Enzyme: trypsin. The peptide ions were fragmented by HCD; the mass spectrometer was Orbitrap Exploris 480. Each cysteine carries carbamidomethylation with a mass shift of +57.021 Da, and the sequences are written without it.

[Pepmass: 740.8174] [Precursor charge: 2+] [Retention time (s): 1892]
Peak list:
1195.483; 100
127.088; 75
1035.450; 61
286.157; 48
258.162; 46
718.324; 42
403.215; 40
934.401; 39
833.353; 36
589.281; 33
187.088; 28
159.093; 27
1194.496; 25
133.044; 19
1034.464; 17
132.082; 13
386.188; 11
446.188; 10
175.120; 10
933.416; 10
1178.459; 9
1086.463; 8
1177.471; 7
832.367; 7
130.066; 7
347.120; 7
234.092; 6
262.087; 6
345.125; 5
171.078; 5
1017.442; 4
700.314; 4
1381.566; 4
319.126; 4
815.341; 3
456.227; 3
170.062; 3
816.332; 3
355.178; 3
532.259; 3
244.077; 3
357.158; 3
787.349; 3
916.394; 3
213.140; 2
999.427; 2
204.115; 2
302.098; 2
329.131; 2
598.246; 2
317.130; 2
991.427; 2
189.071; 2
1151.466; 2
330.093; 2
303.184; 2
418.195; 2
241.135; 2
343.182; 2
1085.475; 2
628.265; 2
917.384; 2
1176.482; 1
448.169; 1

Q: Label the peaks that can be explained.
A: 175.120 = y1, 403.215 = y3, 532.259 = y4, 589.281 = y5, 718.324 = y6, 833.353 = y7, 934.401 = y8, 1035.450 = y9, 1195.483 = y10, 598.246 = y10^2, 1381.566 = y11, 286.157 = b2, 446.188 = b3, 386.188 = y3-NH3, 700.314 = y6-H2O, 815.341 = y7-H2O, 816.332 = y7-NH3, 916.394 = y8-H2O, 1017.442 = y9-H2O, 1177.471 = y10-H2O, 1178.459 = y10-NH3, 258.162 = a2, 418.195 = a3, 234.092 = internal-CT-CO, 244.077 = internal-CT-H2O, 262.087 = internal-CT, 302.098 = internal-N(+0.98)EG, 319.126 = internal-WC-CO, 347.120 = internal-WC, 448.169 = internal-WCT, 133.044 = imm. C(cam), 159.093 = imm. W

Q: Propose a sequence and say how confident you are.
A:
  VWCTTN(+0.98)EGEPMR (prob. 90%)

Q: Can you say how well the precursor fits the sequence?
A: The theoretical value, m/z 740.8134, yields a relative error of +5.4 ppm.

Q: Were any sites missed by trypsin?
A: No.

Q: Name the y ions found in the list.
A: y1, y3, y4, y5, y6, y7, y8, y9, y10 and y11.

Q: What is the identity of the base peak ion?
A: Peak at m/z 1195.483, assigned y10: the last 10 residues (CTTNEGEPMR), charge 1+.